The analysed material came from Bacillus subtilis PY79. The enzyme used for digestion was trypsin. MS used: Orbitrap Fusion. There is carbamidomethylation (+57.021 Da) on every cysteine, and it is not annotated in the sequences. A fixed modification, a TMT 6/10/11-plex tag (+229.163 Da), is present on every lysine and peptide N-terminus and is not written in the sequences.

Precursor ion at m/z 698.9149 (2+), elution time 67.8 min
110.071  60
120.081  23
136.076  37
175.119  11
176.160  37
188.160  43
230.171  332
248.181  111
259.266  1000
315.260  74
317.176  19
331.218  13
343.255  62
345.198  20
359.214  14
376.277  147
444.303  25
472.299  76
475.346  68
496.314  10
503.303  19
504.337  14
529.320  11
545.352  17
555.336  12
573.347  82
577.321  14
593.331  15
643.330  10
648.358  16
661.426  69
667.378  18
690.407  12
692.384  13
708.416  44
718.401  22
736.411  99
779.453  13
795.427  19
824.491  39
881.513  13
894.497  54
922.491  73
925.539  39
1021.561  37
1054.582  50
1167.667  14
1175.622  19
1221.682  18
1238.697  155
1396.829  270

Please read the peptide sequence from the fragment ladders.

Neutral precursor mass: 1395.815 Da, from m/z 698.9149 at charge 2+.

From a start of water plus a proton (19.018), the y ions read from the C-terminal end:
y1 376.277: +357.259 = K(+229.16)
y2 475.346: +99.069 = V
y3 661.426: +186.080 = W
y4 824.491: +163.065 = Y
y5 925.539: +101.048 = T
y6 1054.582: +129.043 = E
Beyond the last y ion, up to the whole peptide (MH+): 342.24 = L/I with the terminal +229.16

We read the b series from the N-terminus, starting from a proton (1.007):
b1 343.255: +342.248 = L/I with the terminal +229.16
b2 472.299: +129.044 = E
b3 573.347: +101.048 = T
b4 736.411: +163.064 = Y
b5 922.491: +186.080 = W
b6 1021.561: +99.070 = V
The gap from the last b ion to the whole peptide (MH+, less water) is 357.25, which corresponds to K(+229.16)

Peptide: IETYWVK | calculated mass: 1395.817 Da. The masses do not tell L from I, so that choice is not read from the ladders.

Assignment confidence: almost certain, 99%
Peak assignments: [(136.076, "immonium Y"), (230.171, "tag ion"), (315.260, "a1"), (343.255, "b1"), (376.277, "y1"), (444.303, "a2"), (472.299, "b2"), (475.346, "y2"), (545.352, "a3"), (555.336, "b3-H2O"), (573.347, "b3"), (661.426, "y3"), (690.407, "prec-NH3^2"), (708.416, "a4"), (718.401, "b4-H2O"), (736.411, "b4"), (824.491, "y4"), (894.497, "a5"), (922.491, "b5"), (925.539, "y5"), (1021.561, "b6"), (1054.582, "y6"), (1396.829, "prec")]